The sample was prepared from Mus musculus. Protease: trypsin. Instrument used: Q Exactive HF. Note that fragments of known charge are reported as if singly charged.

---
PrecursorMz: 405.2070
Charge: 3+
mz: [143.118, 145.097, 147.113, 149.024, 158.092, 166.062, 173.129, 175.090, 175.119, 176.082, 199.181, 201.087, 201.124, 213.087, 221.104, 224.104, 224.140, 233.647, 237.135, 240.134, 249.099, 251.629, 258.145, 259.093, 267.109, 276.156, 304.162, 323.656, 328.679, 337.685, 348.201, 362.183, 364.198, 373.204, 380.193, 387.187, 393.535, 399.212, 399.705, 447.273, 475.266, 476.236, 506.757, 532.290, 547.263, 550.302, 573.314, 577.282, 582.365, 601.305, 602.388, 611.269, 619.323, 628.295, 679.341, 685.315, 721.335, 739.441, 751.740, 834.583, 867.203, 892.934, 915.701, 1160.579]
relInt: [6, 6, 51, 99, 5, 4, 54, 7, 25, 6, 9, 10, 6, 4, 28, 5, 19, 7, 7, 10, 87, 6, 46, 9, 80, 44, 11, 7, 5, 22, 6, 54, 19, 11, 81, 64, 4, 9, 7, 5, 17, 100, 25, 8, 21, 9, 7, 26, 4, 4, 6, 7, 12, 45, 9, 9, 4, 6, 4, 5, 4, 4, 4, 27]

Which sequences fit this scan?
1) EHLLGSTAEEK [99%]

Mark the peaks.
147.11 = y1 +K, 276.16 = y2 +E, 476.24 = y4 +AE, 577.28 = y5 +T, 721.34 = y7 +GS, 267.11 = b2 +EH, 380.19 = b3 +L, 550.30 = b5 +LG, 258.15 = y2-H2O, 387.19 = y3-H2O, 323.66 = y6-H2O++, 249.10 = b2-H2O, 362.18 = b3-H2O, 475.27 = b4-H2O, 532.29 = b5-H2O, 619.32 = b6-H2O, 201.09 = int AE, 259.09 = int EE

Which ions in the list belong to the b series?
b2, b3 and b5.